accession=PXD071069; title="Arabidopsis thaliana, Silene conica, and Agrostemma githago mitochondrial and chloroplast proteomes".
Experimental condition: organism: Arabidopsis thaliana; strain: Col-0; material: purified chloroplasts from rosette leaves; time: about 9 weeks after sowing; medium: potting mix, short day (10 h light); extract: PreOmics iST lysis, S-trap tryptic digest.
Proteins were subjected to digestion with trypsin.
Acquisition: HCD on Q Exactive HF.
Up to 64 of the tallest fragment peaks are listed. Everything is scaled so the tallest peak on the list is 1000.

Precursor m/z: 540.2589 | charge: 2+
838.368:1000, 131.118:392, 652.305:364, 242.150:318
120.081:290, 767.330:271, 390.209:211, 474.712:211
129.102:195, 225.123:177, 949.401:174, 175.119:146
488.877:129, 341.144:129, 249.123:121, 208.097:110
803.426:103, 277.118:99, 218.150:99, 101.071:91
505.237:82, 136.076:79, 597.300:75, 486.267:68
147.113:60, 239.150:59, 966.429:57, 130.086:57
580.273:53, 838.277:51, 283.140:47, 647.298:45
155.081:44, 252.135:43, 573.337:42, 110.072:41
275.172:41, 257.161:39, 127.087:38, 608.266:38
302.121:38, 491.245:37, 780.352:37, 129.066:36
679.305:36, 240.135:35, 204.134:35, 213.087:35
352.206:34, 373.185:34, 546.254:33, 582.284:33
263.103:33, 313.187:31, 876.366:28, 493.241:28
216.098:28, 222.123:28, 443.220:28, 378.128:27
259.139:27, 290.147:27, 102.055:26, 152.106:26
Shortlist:
1) LQADFDNTR, 99%
Calculated mass: 1078.5043 Da | Precursor error: -1.0 ppm | Cleavages seen: 7 of 8
Peaks accounted for:
y1+ 175.119
y3+ 390.209
y4+ 505.237
y5+ 652.305
y6+ 767.330
y7+ 838.368
y8+ 966.429
b2+ 242.150
b3+ 313.187
y2-NH3+ 259.139
y3-NH3+ 373.185
y8-NH3+ 949.401
y8-H2O++ 474.712
b2-NH3+ 225.123
NT internal 216.098
DF internal 263.103
DFD internal 378.128
Q immonium 101.071
F immonium 120.081